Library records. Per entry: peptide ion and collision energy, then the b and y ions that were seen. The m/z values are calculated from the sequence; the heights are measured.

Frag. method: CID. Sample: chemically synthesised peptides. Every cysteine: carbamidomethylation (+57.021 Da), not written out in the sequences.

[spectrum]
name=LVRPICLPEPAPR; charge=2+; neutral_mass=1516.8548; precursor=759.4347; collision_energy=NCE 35
Mass, norm. int., Annotation
272.172, 400, y2+
369.261, 1100, b3+
370.218, 200, b6++
440.262, 8598, y4+
569.304, 100, y5+
575.308, 200, y10++
579.398, 200, b5+
588.334, 100, b10++
653.358, 300, y11++
666.357, 1000, y6+
672.379, 200, b12++
702.893, 400, y12++
739.428, 300, b6+
779.441, 300, y7+
852.512, 600, b7+
939.472, 500, y8+
949.565, 200, b8+
1052.556, 200, y9+
1078.608, 9999, b9+
1149.609, 4499, y10+
1246.698, 900, b11+
1343.750, 200, b12+

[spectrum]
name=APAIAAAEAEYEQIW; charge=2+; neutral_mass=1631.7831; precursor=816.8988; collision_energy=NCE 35
Mass, norm. int., Annotation
318.181, 1364, y2+
353.218, 1364, b4+
424.255, 909, b5+
446.240, 909, y3+
495.293, 1819, b6+
566.330, 2727, b7+
575.282, 909, y4+
695.372, 4092, b8+
738.346, 2727, y5+
766.409, 2727, b9+
867.388, 909, y6+
895.452, 5910, b10+
938.425, 2272, y7+
1058.515, 3637, b11+
1067.468, 1364, y8+
1138.505, 909, y9+
1187.558, 2272, b12+
1209.542, 909, y10+
1280.579, 909, y11+
1315.616, 9999, b13+
1428.701, 4092, b14+

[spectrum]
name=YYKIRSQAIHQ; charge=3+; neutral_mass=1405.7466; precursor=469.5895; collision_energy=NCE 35
Mass, norm. int., Annotation
147.076, 1200, y1+
228.118, 100, b3++
234.632, 100, y4++
284.135, 800, y2+
284.660, 200, b4++
327.134, 1100, b2+
342.177, 200, y6++
362.711, 400, b5++
397.219, 500, y3+
406.227, 300, b6++
420.228, 1100, y7++
455.229, 1200, b3+
476.770, 1500, y8++
505.775, 200, b8++
540.817, 9999, y9++
562.317, 1300, b9++
568.313, 300, b4+
596.315, 100, y5+
622.349, 6098, y10++
630.846, 8500, b10++
683.347, 200, y6+
1123.626, 400, b9+

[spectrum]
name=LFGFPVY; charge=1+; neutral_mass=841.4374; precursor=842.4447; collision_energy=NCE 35
Mass, norm. int., Annotation
261.160, 200, b2+
281.150, 200, y2+
318.181, 200, b3+
378.202, 9999, y3+
465.250, 600, b4+
525.271, 500, y4+
562.302, 400, b5+
582.292, 1000, y5+
661.371, 4899, b6+
729.361, 300, y6+